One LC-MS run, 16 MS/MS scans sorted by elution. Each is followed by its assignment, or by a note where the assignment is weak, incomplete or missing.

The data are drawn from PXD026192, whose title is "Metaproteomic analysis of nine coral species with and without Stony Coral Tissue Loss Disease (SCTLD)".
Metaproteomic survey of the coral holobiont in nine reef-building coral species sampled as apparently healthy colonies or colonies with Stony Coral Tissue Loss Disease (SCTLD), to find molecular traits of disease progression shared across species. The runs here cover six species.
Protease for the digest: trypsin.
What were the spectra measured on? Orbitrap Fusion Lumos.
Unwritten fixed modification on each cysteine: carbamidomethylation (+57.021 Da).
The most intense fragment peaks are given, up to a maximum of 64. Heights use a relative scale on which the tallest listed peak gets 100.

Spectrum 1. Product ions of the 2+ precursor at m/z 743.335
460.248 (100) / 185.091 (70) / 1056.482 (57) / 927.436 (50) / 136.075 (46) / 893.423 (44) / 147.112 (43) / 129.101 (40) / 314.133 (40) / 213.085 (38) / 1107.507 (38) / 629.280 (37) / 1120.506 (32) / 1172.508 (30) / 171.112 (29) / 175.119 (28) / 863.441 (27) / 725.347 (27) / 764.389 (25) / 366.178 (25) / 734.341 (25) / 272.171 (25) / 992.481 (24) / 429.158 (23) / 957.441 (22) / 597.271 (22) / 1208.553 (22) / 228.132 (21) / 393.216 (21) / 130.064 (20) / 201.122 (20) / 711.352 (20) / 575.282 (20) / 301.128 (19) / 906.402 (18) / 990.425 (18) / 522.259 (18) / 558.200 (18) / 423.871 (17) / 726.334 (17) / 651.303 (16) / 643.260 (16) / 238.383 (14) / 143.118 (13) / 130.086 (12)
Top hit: DPTDEYLEEM[Oxidation]VK with an M+1 precursor [near certain, 99%]
Calculated mass: 1483.6388 Da
Matched intensity: 46%
Bond coverage: 9 of 11
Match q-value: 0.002
Fragment matches:
m/z 147.11: y1
m/z 393.22: y3
m/z 522.26: y4
m/z 651.30: y5
m/z 764.39: y6
m/z 927.44: y7
m/z 1056.48: y8
m/z 213.09: b2
m/z 314.13: b3
m/z 429.16: b4
m/z 558.20: b5
m/z 129.10: y1-H2O
m/z 130.09: y1-NH3
m/z 863.44: y7-CH4SO
m/z 992.48: y8-CH4SO
m/z 1107.51: y9-CH4SO
m/z 185.09: a2
m/z 136.08: imm Y

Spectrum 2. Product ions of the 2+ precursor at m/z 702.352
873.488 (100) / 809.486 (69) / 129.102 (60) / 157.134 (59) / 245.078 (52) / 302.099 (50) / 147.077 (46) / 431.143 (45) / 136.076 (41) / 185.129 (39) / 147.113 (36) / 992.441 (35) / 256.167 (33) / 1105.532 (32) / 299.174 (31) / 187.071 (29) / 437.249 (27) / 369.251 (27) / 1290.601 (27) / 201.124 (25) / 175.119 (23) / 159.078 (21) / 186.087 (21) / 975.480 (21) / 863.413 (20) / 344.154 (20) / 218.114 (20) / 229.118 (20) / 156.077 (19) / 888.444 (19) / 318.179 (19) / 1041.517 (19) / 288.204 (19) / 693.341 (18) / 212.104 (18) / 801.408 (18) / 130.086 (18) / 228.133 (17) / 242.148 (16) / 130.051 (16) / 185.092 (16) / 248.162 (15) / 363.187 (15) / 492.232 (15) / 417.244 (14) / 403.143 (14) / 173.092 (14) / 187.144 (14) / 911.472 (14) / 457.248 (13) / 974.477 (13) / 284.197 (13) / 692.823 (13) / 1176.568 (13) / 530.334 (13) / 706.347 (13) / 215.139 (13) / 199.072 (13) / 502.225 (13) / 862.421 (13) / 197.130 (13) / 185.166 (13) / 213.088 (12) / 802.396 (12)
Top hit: DADEVPM[Oxidation]VLVGNK with an M+1 precursor [near certain, 99%]
Calculated mass: 1401.6810 Da
Matched intensity: 36%
Bond coverage: 8 of 12
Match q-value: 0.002
Fragment matches:
m/z 147.11: y1
m/z 318.18: y3
m/z 417.24: y4
m/z 530.33: y5
m/z 873.49: y8
m/z 437.25: y8^2
m/z 187.07: b2
m/z 302.10: b3
m/z 431.14: b4
m/z 129.10: y1-H2O
m/z 130.09: y1-NH3
m/z 809.49: y8-CH4SO
m/z 159.08: a2
m/z 693.34: p-NH3^2
m/z 369.25: int VLVG
m/z 457.25: int PM[Oxidation]VL

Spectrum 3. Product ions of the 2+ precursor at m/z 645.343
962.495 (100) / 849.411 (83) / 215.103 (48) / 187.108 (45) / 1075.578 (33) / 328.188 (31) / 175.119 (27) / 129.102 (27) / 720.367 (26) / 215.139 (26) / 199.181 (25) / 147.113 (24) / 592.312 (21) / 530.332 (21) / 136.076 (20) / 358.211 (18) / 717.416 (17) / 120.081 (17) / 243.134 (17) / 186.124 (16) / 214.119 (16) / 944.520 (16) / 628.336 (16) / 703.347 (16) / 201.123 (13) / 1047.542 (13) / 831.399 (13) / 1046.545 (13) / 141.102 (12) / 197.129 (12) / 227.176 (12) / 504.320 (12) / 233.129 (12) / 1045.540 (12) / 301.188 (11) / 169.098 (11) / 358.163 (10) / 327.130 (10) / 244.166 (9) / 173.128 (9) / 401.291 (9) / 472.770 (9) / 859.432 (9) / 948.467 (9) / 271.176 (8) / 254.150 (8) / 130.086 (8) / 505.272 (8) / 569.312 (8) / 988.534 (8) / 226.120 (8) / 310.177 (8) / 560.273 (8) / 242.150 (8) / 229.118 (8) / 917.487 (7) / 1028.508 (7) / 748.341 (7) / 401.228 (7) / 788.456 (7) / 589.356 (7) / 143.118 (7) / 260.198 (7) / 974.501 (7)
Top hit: ELEEAGATVEIK with an M+1 precursor [very likely, 90%]
Calculated mass: 1287.6558 Da
Matched intensity: 16%
Bond coverage: 7 of 11
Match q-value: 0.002
Fragment matches:
m/z 147.11: y1
m/z 260.20: y2
m/z 589.36: y5
m/z 717.42: y7
m/z 788.46: y8
m/z 917.49: y9
m/z 1046.55: y10
m/z 243.13: b2
m/z 129.10: y1-H2O
m/z 130.09: y1-NH3
m/z 215.14: a2
m/z 1047.54: y10 iso1

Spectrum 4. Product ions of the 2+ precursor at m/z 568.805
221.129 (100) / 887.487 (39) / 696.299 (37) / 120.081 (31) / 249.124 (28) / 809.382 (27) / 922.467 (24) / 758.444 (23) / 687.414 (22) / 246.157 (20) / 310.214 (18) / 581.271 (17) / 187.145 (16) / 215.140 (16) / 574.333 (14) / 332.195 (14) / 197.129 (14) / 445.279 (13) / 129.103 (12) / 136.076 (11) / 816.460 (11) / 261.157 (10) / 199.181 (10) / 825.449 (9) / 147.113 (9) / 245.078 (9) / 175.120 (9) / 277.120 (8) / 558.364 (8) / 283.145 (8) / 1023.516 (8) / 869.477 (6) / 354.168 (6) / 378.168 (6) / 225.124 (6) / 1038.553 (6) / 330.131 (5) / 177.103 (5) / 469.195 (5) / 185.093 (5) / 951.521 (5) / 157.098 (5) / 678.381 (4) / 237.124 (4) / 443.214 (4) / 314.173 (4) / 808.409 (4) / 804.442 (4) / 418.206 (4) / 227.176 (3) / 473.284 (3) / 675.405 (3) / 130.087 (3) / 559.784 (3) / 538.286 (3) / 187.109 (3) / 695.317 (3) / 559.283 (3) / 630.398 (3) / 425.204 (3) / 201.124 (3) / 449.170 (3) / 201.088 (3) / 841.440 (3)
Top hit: LTLIDYGN[Deamidated]AR [near certain, 98%]
Calculated mass: 1135.5873 Da
Matched intensity: 30%
Bond coverage: 8 of 9
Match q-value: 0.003
Fragment matches:
m/z 175.12: y1
m/z 246.16: y2
m/z 418.21: y4
m/z 581.27: y5
m/z 696.30: y6
m/z 809.38: y7
m/z 922.47: y8
m/z 1023.52: y9
m/z 215.14: b2
m/z 197.13: b2-H2O
m/z 310.21: b3-H2O
m/z 187.15: a2
m/z 136.08: imm Y

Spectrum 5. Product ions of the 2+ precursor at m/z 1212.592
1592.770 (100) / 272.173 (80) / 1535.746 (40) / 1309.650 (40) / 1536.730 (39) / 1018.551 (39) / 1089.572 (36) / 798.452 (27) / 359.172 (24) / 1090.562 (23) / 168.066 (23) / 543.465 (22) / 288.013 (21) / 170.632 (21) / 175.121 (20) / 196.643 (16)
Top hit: GFATAAGQQGPEGYAGYNAELVPR [very likely, 90%]
Calculated mass: 2423.1506 Da
Matched intensity: 71%
Bond coverage: 8 of 23
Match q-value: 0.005
Fragment matches:
m/z 175.12: y1
m/z 272.17: y2
m/z 798.45: y7
m/z 1018.55: y9
m/z 1089.57: y10
m/z 1309.65: y12
m/z 1535.75: y14
m/z 1592.77: y15
m/z 359.17: b4-H2O

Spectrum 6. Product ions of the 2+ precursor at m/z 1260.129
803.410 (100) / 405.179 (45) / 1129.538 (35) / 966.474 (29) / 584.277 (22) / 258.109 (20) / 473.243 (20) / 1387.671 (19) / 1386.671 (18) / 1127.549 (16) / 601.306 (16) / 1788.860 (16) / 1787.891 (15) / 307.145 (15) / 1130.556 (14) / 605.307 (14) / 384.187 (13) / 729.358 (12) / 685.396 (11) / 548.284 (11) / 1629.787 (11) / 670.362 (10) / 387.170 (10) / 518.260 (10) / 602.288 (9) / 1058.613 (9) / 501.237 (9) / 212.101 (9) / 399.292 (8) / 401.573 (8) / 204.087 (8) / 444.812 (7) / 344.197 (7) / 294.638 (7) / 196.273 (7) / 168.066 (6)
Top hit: QEFITIGTGSVTGVYYPTGGAICK [near certain, 99%]
Calculated mass: 2518.2414 Da
Matched intensity: 67%
Bond coverage: 12 of 23
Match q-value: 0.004
Fragment matches:
m/z 307.15: y2
m/z 548.28: y5
m/z 605.31: y6
m/z 803.41: y8
m/z 966.47: y9
m/z 1129.54: y10
m/z 1386.67: y13
m/z 1629.79: y16
m/z 1787.89: y18
m/z 258.11: b2
m/z 405.18: b3
m/z 518.26: b4
m/z 387.17: b3-H2O
m/z 501.24: b4-NH3
m/z 601.31: b5-H2O
m/z 602.29: b5-NH3
m/z 384.19: int PTGGA
m/z 1387.67: y13 iso1

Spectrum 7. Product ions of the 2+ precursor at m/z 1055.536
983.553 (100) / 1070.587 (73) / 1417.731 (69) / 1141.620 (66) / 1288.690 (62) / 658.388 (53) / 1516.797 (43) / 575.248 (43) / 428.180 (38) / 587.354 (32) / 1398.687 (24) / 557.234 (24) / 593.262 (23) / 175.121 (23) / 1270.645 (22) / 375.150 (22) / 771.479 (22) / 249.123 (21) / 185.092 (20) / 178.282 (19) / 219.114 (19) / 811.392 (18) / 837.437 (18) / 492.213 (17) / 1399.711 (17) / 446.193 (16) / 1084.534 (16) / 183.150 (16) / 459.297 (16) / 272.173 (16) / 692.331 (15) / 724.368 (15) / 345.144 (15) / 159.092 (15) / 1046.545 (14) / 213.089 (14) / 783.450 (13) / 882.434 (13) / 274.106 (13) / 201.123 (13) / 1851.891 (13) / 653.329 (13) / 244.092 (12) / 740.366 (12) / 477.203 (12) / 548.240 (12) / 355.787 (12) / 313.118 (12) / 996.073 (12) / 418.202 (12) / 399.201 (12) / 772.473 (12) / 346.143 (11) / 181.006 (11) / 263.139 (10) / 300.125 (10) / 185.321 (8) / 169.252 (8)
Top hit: TTGDAFVEFASPDIAQQALK with an M+1 precursor [near certain, 99%]
Calculated mass: 2108.0426 Da
Matched intensity: 63%
Bond coverage: 12 of 19
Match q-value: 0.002
Fragment matches:
m/z 459.30: y4
m/z 587.35: y5
m/z 658.39: y6
m/z 771.48: y7
m/z 983.55: y9
m/z 1070.59: y10
m/z 1141.62: y11
m/z 1288.69: y12
m/z 1417.73: y13
m/z 1516.80: y14
m/z 375.15: b4
m/z 446.19: b5
m/z 593.26: b6
m/z 692.33: b7
m/z 1399.71: y13-H2O
m/z 185.09: b2-H2O
m/z 428.18: b5-H2O
m/z 575.25: b6-H2O
m/z 213.09: int PD
m/z 219.11: int AF
m/z 244.09: int GDA
m/z 274.11: int TGD
m/z 345.14: int TGDA
m/z 399.20: int AQQA
m/z 653.33: int PDIAQQ

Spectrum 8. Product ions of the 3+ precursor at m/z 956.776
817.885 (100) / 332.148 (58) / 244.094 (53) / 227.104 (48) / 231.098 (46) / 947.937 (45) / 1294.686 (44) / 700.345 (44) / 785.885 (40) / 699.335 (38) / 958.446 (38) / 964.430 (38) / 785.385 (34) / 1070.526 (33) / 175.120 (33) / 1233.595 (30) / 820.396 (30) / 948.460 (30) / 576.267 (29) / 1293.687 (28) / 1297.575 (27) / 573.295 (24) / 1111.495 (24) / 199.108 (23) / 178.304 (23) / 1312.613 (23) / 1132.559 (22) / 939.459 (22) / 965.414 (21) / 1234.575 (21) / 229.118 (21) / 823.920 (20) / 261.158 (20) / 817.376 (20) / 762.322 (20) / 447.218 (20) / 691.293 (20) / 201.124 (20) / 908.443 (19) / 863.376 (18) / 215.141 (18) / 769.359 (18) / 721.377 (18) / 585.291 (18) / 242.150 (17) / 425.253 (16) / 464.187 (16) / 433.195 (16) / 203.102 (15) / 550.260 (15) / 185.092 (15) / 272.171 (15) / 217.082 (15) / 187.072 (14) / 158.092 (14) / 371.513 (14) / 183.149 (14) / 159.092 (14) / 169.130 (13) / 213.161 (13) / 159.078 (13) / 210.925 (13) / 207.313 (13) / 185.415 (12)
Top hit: VEIQDGLYGVGFYEGEFTTADEGENK with an M+1 precursor [very likely, 90%]
Calculated mass: 2866.2821 Da
Matched intensity: 19%
Bond coverage: 11 of 25
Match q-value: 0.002
Fragment matches:
m/z 261.16: y2
m/z 447.22: y4
m/z 576.27: y5
m/z 691.29: y6
m/z 762.32: y7
m/z 863.38: y8
m/z 964.43: y9
m/z 1111.50: y10
m/z 1297.58: y12
m/z 229.12: b2
m/z 585.29: b5
m/z 958.45: b9-NH3
m/z 201.12: a2

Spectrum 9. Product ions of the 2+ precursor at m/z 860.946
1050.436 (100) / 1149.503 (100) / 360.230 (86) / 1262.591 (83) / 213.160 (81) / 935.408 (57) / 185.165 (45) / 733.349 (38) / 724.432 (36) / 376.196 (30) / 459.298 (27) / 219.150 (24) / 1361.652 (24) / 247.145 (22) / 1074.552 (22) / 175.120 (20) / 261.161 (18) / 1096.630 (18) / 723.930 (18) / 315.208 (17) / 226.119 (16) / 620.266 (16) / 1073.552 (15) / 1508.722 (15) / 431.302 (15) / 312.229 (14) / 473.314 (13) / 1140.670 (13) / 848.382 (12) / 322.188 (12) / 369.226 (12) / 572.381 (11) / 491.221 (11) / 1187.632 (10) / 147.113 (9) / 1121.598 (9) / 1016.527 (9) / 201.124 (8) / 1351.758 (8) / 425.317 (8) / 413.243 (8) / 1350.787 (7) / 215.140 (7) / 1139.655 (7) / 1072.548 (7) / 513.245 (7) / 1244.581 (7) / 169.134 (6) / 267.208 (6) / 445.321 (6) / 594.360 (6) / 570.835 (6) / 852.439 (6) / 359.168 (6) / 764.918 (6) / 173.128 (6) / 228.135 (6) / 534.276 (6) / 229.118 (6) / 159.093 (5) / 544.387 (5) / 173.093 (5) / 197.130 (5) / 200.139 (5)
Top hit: no reliable match

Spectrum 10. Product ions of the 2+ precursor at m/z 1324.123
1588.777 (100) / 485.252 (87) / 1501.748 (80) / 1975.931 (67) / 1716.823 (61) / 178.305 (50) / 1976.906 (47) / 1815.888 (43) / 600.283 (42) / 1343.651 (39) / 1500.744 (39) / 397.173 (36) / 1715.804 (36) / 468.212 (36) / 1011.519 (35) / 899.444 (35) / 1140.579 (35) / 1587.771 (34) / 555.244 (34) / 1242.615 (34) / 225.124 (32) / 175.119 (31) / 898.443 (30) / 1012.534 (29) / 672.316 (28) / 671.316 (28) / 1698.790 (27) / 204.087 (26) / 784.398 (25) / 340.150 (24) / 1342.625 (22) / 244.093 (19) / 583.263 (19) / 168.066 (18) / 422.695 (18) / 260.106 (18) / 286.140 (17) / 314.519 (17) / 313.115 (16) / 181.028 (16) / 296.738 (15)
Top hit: ELDGASVCVQ[Deamidated]SGTTTELNLADYFR [likely, 70%]
Fragment matches:
m/z 175.12: y1
m/z 485.25: y3
m/z 600.28: y4
m/z 671.32: y5
m/z 784.40: y6
m/z 898.44: y7
m/z 1011.52: y8
m/z 1140.58: y9
m/z 1500.74: y13
m/z 1587.77: y14
m/z 1716.82: y15
m/z 1815.89: y16
m/z 1975.93: y17
m/z 672.32: b7
m/z 1976.91: b19
m/z 583.26: y4-NH3
m/z 1698.79: y15-H2O
m/z 899.44: y16-H2O^2
m/z 225.12: b2-H2O
m/z 340.15: b3-H2O
m/z 397.17: b4-H2O
m/z 468.21: b5-H2O
m/z 555.24: b6-H2O
m/z 244.09: int DGA
m/z 260.11: int VC
m/z 286.14: int LDG

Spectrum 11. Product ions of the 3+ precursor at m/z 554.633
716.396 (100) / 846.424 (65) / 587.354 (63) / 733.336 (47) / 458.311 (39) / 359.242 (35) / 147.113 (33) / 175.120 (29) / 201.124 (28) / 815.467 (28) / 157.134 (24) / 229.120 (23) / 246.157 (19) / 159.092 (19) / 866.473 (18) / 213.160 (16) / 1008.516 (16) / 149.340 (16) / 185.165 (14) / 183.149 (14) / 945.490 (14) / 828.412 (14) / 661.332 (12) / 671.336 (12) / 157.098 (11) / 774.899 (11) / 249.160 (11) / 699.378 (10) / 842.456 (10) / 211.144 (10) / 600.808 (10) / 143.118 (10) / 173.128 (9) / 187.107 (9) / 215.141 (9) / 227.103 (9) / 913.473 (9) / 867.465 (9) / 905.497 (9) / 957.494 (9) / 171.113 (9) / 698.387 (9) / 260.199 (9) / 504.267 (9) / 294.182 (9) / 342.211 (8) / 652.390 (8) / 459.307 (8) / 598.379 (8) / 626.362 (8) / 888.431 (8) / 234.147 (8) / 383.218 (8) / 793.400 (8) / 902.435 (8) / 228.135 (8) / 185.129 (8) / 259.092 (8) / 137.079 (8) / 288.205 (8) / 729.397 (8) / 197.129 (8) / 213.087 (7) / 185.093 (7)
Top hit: SSEKETALVEEVIAR with an M+1 precursor [near certain, 99%]
Calculated mass: 1659.8679 Da
Matched intensity: 57%
Bond coverage: 8 of 14
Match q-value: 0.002
Fragment matches:
m/z 175.12: y1
m/z 246.16: y2
m/z 359.24: y3
m/z 458.31: y4
m/z 587.35: y5
m/z 294.18: y5^2
m/z 716.40: y6
m/z 815.47: y7
m/z 733.34: b7
m/z 846.42: b8
m/z 945.49: b9
m/z 342.21: y3-NH3
m/z 698.39: y6-H2O
m/z 828.41: b8-H2O
m/z 157.13: int AL-CO
m/z 185.13: int AL
m/z 185.17: int LV-CO
m/z 201.12: int VE-CO
m/z 213.16: int LV
m/z 229.12: int VE
m/z 259.09: int EE

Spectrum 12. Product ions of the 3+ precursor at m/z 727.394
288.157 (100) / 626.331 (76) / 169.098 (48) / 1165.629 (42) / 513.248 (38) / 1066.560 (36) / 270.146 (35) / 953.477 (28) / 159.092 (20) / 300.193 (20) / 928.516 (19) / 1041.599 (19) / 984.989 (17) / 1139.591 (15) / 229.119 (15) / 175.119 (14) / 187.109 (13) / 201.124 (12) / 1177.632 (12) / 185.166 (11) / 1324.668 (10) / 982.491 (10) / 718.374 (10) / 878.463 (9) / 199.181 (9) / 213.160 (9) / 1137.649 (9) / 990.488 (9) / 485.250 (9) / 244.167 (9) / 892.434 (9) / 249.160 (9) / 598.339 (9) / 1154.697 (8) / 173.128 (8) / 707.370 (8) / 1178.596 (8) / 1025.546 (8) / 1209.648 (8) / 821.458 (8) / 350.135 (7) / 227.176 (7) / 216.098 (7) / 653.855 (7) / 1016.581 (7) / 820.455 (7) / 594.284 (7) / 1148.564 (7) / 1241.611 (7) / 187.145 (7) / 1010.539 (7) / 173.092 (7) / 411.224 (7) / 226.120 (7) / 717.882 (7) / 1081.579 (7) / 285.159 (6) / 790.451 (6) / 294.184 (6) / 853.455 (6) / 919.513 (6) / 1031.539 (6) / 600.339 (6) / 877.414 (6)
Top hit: ISGPDQKKFEEVLLGDQFK with an M+2 precursor [very likely, 85%]
Calculated mass: 2177.1368 Da
Matched intensity: 12%
Bond coverage: 9 of 18
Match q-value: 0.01
Fragment matches:
m/z 294.18: y2
m/z 594.28: y5
m/z 707.37: y6
m/z 820.46: y7
m/z 919.51: y8
m/z 1177.63: y10
m/z 1324.67: y11
m/z 201.12: b2
m/z 821.46: b15^2
m/z 1031.54: y9-NH3
m/z 717.88: y12-H2O^2
m/z 718.37: y12-NH3^2
m/z 1241.61: b11-H2O
m/z 173.13: a2

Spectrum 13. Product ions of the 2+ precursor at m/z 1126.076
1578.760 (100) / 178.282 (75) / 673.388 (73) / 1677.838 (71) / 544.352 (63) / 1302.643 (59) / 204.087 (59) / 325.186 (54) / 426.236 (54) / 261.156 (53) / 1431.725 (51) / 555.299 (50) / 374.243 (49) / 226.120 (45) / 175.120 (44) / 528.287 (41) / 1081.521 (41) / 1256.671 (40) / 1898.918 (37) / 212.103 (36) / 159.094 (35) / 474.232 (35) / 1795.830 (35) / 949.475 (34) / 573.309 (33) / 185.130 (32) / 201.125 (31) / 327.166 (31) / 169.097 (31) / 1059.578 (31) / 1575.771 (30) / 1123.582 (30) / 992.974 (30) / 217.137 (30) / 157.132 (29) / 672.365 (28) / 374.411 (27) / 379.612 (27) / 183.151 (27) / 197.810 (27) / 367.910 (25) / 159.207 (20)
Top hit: FTGPAVVFESQEDAVEGILGGK with an M+1 precursor [very likely, 90%]
Calculated mass: 2249.1216 Da
Matched intensity: 45%
Bond coverage: 9 of 21
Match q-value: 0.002
Fragment matches:
m/z 261.16: y3
m/z 374.24: y4
m/z 544.35: y6
m/z 673.39: y7
m/z 1302.64: y13
m/z 1431.73: y14
m/z 1578.76: y15
m/z 1677.84: y16
m/z 474.23: b5
m/z 573.31: b6
m/z 672.37: b7
m/z 555.30: b6-H2O
m/z 226.12: int GPA
m/z 325.19: int GPAV
m/z 327.17: int TGPA

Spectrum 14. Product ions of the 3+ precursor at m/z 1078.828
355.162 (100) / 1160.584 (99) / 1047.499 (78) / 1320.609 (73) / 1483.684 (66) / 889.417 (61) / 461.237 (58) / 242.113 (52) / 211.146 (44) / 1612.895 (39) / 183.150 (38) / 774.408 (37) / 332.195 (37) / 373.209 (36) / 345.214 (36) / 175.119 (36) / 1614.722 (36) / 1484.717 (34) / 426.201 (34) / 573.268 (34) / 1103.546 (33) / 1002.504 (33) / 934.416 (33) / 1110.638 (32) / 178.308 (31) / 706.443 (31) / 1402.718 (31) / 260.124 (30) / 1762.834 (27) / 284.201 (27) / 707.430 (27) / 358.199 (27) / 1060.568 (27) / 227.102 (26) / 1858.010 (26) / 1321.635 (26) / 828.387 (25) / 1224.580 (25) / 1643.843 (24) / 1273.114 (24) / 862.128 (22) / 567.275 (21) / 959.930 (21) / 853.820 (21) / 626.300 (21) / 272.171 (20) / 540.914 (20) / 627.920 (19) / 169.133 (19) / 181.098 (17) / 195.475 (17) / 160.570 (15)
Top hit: GLLAGEYDDIPEQAFMYCGTIDEAIENAK with an M+1 precursor [likely, 70%]; alternatively GLLAGEYDDIPEQ[Deamidated]AFMYCGTIDEAIENAK [long shot, 20%]
A deamidated peptide is hard to tell from a heavier isotope of the unmodified one.
Fragment matches (best match):
m/z 332.20: y3
m/z 461.24: y4
m/z 774.41: y7
m/z 889.42: y8
m/z 1002.50: y9
m/z 1103.55: y10
m/z 1160.58: y11
m/z 1320.61: y12
m/z 1483.68: y13
m/z 1614.72: y14
m/z 284.20: b3
m/z 934.42: b9
m/z 1047.50: b10
m/z 355.16: int PEQ
m/z 426.20: int PEQA
m/z 573.27: int PEQAF

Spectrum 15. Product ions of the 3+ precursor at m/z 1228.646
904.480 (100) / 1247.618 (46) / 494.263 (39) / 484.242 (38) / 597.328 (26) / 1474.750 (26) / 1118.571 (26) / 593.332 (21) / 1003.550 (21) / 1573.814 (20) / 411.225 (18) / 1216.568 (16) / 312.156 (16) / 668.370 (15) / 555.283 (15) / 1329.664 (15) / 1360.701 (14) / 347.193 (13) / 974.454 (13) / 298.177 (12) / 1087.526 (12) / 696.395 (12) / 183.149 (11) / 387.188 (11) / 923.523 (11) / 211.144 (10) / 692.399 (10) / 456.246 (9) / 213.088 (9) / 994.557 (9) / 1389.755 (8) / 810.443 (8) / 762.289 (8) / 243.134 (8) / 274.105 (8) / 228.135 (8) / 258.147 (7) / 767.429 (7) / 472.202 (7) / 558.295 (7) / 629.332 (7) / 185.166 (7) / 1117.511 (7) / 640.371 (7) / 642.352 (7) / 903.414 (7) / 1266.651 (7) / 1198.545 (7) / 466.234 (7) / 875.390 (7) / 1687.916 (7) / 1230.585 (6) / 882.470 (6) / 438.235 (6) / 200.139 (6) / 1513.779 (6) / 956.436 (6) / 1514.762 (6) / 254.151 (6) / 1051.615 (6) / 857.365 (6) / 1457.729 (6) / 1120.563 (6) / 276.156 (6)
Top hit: LVSDDSASAGAIEIIAPLSGEIVNIEDVPDVVFAEK with an M+1 precursor [near certain, 99%]
Calculated mass: 3681.8877 Da
Matched intensity: 78%
Bond coverage: 18 of 35
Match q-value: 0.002
Fragment matches:
m/z 276.16: y2
m/z 347.19: y3
m/z 494.26: y4
m/z 593.33: y5
m/z 692.40: y6
m/z 904.48: y8
m/z 1003.55: y9
m/z 1118.57: y10
m/z 1247.62: y11
m/z 1360.70: y12
m/z 1474.75: y13
m/z 1573.81: y14
m/z 903.41: b10
m/z 974.45: b11
m/z 1087.53: b12
m/z 1216.57: b13
m/z 1329.66: b14
m/z 1513.78: b16
m/z 258.15: y2-H2O
m/z 1230.59: y11-NH3
m/z 1457.73: y13-NH3
m/z 956.44: b11-H2O
m/z 185.17: a2
m/z 183.15: int PL-CO
m/z 200.14: int NI-CO
m/z 211.14: int PL
m/z 213.09: int PD
m/z 228.14: int NI
m/z 243.13: int IE
m/z 274.11: int DSA
m/z 298.18: int PLS
m/z 312.16: int DVP
m/z 387.19: int LSGE
m/z 411.23: int VPDV
m/z 456.25: int EIVN
m/z 472.20: int NIED
m/z 484.24: int PLSGE
m/z 558.30: int PDVVF
m/z 597.33: int PLSGEI
m/z 629.33: int PDVVFA

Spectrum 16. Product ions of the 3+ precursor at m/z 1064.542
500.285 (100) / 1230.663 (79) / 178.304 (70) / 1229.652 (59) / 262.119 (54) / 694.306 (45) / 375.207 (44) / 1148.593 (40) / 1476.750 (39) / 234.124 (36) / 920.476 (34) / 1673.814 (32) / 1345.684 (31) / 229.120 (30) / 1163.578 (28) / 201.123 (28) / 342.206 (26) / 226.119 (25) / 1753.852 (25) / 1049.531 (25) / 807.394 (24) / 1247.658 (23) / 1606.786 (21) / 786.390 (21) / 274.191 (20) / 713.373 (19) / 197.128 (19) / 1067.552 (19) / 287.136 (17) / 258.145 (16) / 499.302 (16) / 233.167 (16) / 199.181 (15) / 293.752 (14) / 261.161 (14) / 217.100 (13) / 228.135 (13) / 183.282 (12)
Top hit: SITNEQILDAIAEMSVTQVVELISAMEEK [very likely, 90%]
Calculated mass: 3190.5989 Da
Matched intensity: 39%
Bond coverage: 9 of 28
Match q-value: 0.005
Fragment matches:
m/z 694.31: y6
m/z 807.39: y7
m/z 920.48: y8
m/z 1049.53: y9
m/z 1148.59: y10
m/z 1247.66: y11
m/z 1476.75: y13
m/z 201.12: b2
m/z 786.39: b7
m/z 258.15: y2-H2O
m/z 1229.65: y11-H2O
m/z 1067.55: b10-H2O
m/z 1230.66: y11-H2O iso1